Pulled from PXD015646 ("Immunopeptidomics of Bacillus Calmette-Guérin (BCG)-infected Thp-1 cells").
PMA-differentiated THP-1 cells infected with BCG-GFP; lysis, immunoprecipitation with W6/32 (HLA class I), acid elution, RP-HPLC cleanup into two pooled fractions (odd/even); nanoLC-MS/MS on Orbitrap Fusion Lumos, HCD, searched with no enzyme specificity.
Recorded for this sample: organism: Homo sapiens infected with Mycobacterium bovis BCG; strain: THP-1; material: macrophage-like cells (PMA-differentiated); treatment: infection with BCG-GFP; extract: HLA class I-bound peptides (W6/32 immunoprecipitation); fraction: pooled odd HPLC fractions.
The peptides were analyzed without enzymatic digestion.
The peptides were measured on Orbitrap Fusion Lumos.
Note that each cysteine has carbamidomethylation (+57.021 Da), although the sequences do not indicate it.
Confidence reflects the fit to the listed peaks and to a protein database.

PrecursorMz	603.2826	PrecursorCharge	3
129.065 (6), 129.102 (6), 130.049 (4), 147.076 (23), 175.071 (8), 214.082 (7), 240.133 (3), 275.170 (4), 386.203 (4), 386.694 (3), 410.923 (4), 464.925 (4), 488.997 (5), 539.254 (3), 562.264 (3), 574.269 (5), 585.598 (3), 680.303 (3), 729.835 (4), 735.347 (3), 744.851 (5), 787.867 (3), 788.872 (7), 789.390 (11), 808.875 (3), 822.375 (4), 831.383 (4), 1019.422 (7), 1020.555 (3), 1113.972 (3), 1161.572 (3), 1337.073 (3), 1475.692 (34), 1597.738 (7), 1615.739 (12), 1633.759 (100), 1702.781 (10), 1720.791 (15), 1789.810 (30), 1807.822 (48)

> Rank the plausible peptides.
SSGTGEQKEDQKEEKQ (0.99)

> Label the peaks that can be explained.
129.065,y1-18
130.049,y1-17
147.076,y1
175.071,b2
214.082,b3-18
275.170,y2
386.203,y3-18
386.694,y6-17^2+
574.269,y15^3+
729.835,y12-17^2+
788.872,y13^2+
808.875,y14-17^2+
822.375,b15-18^2+
831.383,b15^2+
1019.422,b10
1161.572,y9
1475.692,y12
1615.739,y14-18
1633.759,y14
1702.781,y15-18
1720.791,y15
1807.822,p